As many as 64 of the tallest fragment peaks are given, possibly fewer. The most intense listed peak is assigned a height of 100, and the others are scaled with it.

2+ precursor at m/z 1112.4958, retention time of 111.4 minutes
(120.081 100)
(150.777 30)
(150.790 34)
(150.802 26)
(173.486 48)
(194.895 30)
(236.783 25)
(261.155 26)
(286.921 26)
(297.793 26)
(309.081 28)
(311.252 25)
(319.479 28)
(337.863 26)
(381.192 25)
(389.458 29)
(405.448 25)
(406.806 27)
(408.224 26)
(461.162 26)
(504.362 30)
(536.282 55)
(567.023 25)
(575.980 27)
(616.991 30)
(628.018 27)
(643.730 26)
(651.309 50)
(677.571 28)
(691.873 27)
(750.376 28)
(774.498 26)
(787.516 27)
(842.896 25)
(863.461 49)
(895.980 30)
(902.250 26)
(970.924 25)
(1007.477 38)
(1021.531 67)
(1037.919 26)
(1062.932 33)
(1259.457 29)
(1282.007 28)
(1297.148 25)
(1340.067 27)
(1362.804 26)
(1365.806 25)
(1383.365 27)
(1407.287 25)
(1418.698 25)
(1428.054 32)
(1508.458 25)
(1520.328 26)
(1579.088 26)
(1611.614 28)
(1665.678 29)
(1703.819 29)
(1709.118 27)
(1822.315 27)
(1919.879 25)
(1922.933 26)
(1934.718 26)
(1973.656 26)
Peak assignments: 261.155 = y2, 408.224 = y3, 536.282 = y5, 651.309 = y6, 750.376 = y7, 863.461 = y8, 1021.531 = y10, 120.081 = imm. F
Sequence: GGFFESDNDYASALVDGAFNK, probability 90%
Molecular formula: C99H138N24O35
Error: +0.6 ppm
Share of listed intensity explained: 21%
Backbone bonds with an ion: 7 of 20
Observed mass: 2222.977 Da

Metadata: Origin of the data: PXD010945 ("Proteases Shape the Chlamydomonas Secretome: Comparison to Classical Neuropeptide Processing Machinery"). This sample is of Chlamydomonas reinhardtii origin. Sample details: material: soluble secretome of mating gametes; extract: SDS-PAGE gel slice, tryptic digest. Protease used: trypsin. Spectra from Orbitrap Fusion.